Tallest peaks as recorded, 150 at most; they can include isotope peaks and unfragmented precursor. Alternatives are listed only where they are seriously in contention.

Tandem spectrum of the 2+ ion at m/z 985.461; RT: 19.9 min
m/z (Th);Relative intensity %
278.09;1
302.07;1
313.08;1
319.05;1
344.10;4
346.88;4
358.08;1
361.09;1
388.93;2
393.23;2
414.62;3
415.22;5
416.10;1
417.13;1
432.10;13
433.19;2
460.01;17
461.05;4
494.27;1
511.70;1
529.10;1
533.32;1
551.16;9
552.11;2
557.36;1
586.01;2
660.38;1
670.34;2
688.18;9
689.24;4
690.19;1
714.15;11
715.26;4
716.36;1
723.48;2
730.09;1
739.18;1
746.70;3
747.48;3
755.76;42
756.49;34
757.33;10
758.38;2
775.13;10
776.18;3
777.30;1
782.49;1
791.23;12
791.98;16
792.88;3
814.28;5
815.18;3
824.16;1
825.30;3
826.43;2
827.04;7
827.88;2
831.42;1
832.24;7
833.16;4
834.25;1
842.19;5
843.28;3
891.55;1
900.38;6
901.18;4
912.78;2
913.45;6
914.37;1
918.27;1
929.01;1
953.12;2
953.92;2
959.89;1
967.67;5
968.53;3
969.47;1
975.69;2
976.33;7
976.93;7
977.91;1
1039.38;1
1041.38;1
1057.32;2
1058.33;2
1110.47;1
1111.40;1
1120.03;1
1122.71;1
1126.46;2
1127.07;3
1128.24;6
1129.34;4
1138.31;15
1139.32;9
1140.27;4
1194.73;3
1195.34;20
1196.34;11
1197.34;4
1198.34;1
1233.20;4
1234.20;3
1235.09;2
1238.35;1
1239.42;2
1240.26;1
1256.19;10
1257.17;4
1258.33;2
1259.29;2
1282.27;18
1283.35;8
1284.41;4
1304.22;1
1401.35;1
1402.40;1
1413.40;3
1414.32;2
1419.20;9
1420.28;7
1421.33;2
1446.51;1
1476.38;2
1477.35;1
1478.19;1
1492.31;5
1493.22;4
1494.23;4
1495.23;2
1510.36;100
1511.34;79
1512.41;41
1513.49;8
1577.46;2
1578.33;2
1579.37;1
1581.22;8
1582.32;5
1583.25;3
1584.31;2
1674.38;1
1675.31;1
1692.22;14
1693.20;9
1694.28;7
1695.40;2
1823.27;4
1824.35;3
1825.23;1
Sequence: LGFAAPMSGPQAQYGTDMK (99%)
Elemental formula: C86H132N22O27S2
Share of listed intensity explained: 60%
Observed mass: 1968.907 Da
Annotated peaks: a5 at 432.10, b5 at 460.01, b5 isotope at 461.05, y5 at 551.16, y5 isotope at 552.11, b7 at 688.18, b7 isotope at 689.24, y6 at 714.15, y6 isotope at 715.26, y14++ at 755.76, b8 at 775.13, b8 isotope at 776.18, y15++ at 791.23, b9-H2O at 814.28, b9-H2O isotope at 815.18, b9 at 832.24, b9 isotope at 833.16, y7 at 842.19, y7 isotope at 843.28, y17++ at 900.38, precursor-H2O++ at 976.33, b12 at 1128.24, b12 isotope at 1129.34, y10 at 1138.31, y10 isotope at 1139.32, y11 at 1195.34, y11 isotope at 1196.34, b13 at 1256.19, b13 isotope at 1257.17, y12 at 1282.27, y12 isotope at 1283.35, y13 at 1413.40, y13 isotope at 1414.32, b14 at 1419.20, b14 isotope at 1420.28, y14-H2O at 1492.31, y14-H2O isotope at 1493.22, y14 at 1510.36, y14 isotope at 1511.34, b16 at 1577.46, b16 isotope at 1578.33, y15 at 1581.22, y15 isotope at 1582.32

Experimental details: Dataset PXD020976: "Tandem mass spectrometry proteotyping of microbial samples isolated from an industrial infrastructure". Protease used: trypsin. Spectra were acquired on LTQ Orbitrap. The fragment scans are low resolution (about ±0.5 m/z).